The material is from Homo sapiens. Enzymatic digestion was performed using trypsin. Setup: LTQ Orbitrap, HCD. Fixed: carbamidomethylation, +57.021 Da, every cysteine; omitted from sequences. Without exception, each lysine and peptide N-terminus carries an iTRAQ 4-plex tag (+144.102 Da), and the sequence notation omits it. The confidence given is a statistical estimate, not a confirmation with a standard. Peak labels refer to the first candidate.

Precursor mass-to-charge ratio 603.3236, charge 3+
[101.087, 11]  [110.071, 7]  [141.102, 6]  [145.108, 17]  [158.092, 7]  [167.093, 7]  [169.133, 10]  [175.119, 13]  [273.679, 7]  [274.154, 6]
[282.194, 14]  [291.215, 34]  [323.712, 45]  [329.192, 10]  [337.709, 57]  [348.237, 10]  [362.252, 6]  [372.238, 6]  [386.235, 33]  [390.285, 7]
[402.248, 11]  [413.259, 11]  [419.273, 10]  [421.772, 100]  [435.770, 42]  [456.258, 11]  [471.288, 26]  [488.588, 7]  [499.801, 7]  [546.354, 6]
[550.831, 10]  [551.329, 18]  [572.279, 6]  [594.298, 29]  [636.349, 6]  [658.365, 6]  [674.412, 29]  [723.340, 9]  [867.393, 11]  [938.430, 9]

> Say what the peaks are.
b3^2 (337.709), b5^2 (435.770), b4^2 (386.235), y5 (594.298), b3 (674.412), b6^2 (471.288), y1 (175.119), y8 (867.393), b3-17^2 (329.192), y9 (938.430), y6 (723.340), b2^2 (273.679), b7^2 (499.801), y1-17 (158.092), b1 (274.154), b2 (546.354), b10^2 (636.349)

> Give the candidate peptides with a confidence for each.
#1 EKQPVAGSEGAQYR, 0.99

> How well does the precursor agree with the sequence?
m/z calculated: 603.3229. Resulting error: +1.2 ppm.

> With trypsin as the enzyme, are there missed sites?
The enzyme failed to cut after K2, giving a count of 1.

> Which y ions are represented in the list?
y1, y5, y6, y8 and y9.